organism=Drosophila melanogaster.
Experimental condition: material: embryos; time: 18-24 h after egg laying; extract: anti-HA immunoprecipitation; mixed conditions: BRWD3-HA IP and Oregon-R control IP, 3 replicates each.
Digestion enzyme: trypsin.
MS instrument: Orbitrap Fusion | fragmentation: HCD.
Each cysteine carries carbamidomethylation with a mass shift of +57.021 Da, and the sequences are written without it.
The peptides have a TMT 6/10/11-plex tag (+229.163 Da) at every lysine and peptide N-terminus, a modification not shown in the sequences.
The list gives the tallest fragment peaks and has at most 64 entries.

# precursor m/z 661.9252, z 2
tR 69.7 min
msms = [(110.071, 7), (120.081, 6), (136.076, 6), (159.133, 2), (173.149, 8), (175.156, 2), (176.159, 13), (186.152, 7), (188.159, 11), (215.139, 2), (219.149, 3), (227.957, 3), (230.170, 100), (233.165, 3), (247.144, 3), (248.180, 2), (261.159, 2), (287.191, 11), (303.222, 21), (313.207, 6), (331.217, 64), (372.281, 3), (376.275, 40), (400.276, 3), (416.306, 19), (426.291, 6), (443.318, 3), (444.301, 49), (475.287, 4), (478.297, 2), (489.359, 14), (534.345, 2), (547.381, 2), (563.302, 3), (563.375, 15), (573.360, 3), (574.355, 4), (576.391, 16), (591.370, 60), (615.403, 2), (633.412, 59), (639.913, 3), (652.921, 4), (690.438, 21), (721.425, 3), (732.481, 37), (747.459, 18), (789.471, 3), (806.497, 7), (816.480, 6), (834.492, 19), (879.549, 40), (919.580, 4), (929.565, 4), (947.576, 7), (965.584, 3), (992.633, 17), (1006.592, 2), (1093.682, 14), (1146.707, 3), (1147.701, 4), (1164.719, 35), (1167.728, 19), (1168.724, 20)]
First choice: TIFVGSLK
Reliability: high
PTMs: only the fixed ones; Formula: C57[13C]8H109N11[15N]2O15; Calculated mass: 1321.8375 Da; Precursor error: -1.3 ppm; Share of listed intensity explained: 76%; Cleavages seen: 7 of 7; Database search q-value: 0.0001; Measured neutral mass: 1321.836 Da
Interpreted peaks:
120.081	immonium F
219.149	int(FV-CO)
230.170	tag ion
233.165	int(IF-CO)
247.144	int(FV)
261.159	int(IF)
303.222	a1
331.217	b1
376.275	y1
416.306	a2
426.291	b2-H2O
444.301	b2
489.359	y2
563.375	a3
573.360	b3-H2O
576.391	y3
591.370	b3
615.403	y4-H2O
633.412	y4
652.921	p-H2O 2+
690.438	b4
732.481	y5
747.459	b5
806.497	a6
816.480	b6-H2O
834.492	b6
879.549	y6
919.580	a7
929.565	b7-H2O
947.576	b7
992.633	y7